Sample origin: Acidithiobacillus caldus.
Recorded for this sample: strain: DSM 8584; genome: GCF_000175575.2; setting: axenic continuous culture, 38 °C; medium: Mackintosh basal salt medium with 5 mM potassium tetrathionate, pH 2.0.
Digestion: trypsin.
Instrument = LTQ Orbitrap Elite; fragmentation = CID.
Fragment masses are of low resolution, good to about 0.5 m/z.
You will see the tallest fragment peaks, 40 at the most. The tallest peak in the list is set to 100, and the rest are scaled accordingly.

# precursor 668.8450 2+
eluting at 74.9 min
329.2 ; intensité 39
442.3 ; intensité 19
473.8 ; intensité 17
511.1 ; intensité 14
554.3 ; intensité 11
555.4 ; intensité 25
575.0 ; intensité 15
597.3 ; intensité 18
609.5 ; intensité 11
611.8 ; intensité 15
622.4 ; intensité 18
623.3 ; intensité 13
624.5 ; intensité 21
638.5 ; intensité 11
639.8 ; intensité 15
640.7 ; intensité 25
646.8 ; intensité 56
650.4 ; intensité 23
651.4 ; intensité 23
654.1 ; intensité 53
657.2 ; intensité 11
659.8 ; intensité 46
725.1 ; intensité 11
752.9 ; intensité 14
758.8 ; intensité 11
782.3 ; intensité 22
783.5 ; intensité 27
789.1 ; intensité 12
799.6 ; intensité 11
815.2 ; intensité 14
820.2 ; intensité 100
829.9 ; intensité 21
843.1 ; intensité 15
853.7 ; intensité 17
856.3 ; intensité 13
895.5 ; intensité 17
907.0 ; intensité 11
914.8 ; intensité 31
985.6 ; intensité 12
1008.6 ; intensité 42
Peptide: MGYAMEVILGPR (99%)
Formula: C59H97N15O16S2 | Precursor error: +5.6 ppm | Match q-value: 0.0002 | Protein: Phosphoribulokinase (BAE27_08340, A0A1E7YM60) | Observed mass: 1335.675 Da
What each peak is: y3 = 329.2; y4 = 442.3; b5 = 554.3; y5 = 555.4; y10 2+ = 575.0; precursor-H2O 2+ = 659.8; b7 = 782.3; y7 = 783.5; b8 = 895.5; y8 = 914.8; y9 = 985.6; b9 = 1008.6